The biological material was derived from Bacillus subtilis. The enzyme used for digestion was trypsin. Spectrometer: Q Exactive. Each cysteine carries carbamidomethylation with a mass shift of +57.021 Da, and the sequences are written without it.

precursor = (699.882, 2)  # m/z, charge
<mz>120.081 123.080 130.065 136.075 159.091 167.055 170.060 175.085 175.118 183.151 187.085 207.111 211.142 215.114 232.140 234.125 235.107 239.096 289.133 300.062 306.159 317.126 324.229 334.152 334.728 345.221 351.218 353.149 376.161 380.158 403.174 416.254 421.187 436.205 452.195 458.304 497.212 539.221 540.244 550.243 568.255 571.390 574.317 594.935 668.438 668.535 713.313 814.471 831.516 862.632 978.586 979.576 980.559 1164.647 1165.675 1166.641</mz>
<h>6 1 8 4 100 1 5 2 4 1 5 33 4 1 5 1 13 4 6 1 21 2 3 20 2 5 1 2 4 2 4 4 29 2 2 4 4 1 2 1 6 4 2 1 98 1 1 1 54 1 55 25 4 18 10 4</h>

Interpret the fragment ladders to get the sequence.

Since the precursor at m/z 699.882 has charge 2+, its neutral mass is 1397.749 Da.

y-ion series, C-terminus onward, starting at 19.018 (water plus a proton):
y1 175.118: +156.100 = R
y2 232.140: +57.022 = G
y3 345.221: +113.081 = L/I
y4 458.304: +113.083 = L/I
y5 571.390: +113.086 = L/I
y6 668.438: +97.048 = P
y7 831.516: +163.078 = Y
y8 978.586: +147.070 = F
y9 1164.647: +186.061 = W
The gap from the last y ion to the whole peptide (MH+) is 234.11, which corresponds to possibly A + Y, or F + S, or H + P (order not shown)

b ladder as read from the N-terminus, with a proton (1.007) as the base:
b2 235.107: +234.100 = possibly A + Y, or F + S, or H + P (order not shown)
b3 421.187: +186.080 = W
b4 568.255: +147.068 = F

Together the steps give <gap 234.100>WFYPLLLGR, with each open stretch written as its mass. Read L as L or I.

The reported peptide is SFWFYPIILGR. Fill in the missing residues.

SF weighs 234.100, for the gap of 234.100.
Calculated mass 1397.750 Da; observed 1397.749 Da.

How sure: 0.99
Assigned peaks:
W immonium: 159.09
y6: 668.44
y8: 978.59
y7: 831.52
a2: 207.11
b3: 421.19
int(FW-CO): 306.16
int(FW): 334.15
y9: 1164.65
b2: 235.11
F immonium: 120.08
b4: 568.26
y3: 345.22
y2: 232.14
y7++: 416.25
Y immonium: 136.08
y4: 458.30
y5: 571.39
b3-H2O: 403.17
y1: 175.12
int(PI): 211.14
int(PII): 324.23
y9-NH3++: 574.32
y6++: 334.73
int(PI-CO): 183.15
b5-H2O: 713.31
y7-NH3: 814.47
b4-H2O: 550.24
y2-NH3: 215.11